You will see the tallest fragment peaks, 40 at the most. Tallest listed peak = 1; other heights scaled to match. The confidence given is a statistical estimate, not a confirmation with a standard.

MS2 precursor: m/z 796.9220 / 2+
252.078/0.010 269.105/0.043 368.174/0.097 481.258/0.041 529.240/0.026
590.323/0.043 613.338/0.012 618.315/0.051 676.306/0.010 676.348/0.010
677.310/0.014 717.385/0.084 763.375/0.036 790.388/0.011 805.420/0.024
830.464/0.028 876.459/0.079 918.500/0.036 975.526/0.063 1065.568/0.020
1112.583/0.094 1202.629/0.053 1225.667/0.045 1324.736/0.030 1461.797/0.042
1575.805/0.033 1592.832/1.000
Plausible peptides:
  MHVLHVLSC[Carbamidomethyl]VIER (near certain, 99%)
Monoisotopic mass: 1591.8327 Da
Bond coverage: 8 of 12
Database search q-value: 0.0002
Stretches of unproven order: C9-R13
Marked peaks: 269.105 -> b2; 368.174 -> b3; 481.258 -> b4; 590.323 -> a5; 613.338 -> y10(2+); 618.315 -> b5; 676.348 -> y5; 717.385 -> b6; 763.375 -> y6; 830.464 -> b7; 876.459 -> y7; 975.526 -> y8; 1112.583 -> y9; 1225.667 -> y10; 1324.736 -> y11; 1461.797 -> y12; 1592.832 -> p

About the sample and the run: The analysed material came from Mus musculus. Recorded for this sample: treatment: proximity-dependent biotinylation of Lima1 interactors; extract: anti-biotin antibody enrichment of biotinylated peptides. The sample was digested using trypsin. The peptides were measured on timsTOF Pro. Multiply charged fragments may be listed at their singly charged m/z, since the data were charge-deconvoluted.